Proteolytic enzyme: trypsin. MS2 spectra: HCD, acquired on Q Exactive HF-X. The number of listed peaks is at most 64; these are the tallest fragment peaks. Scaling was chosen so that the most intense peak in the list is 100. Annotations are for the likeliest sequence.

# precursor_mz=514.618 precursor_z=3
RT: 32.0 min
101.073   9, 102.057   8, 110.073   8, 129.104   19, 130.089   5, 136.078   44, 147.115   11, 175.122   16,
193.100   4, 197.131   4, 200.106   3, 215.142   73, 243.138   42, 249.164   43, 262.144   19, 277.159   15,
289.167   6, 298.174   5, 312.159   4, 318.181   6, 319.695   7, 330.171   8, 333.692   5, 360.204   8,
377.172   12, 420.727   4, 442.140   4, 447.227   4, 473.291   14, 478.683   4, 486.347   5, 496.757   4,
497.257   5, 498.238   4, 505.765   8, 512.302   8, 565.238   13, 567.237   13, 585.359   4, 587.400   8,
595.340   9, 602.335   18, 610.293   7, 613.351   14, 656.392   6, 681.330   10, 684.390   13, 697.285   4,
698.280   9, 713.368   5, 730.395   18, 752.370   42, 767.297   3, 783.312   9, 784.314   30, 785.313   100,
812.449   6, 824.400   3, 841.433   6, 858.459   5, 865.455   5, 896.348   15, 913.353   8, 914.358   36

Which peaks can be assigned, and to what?
immonium Q 101.073; immonium E 102.057; y1 175.122; b6-18(2+) 298.174; b7-18(2+) 333.692; y3 360.204; y7-18(2+) 420.727; y4 473.291; b5 512.302; a6 585.359; b6-18 595.340; y5 602.335; b6 613.351; a7 656.392; b7 684.390; y6-17 713.368; y6 730.395; b8 812.449; y7-17 841.433; y7 858.459

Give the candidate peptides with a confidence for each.
RLNAGTAQQELNAR
Confidence: very high
Runners-up: -
Further peaks fit a co-eluting peptide: YLAAYEGNK, charge 2, m/z 514.76; its peaks: y1 147.115; b2 277.159; y3 318.181; y4 447.227; y5 610.293; y6 681.330; y7 752.370; y8 865.455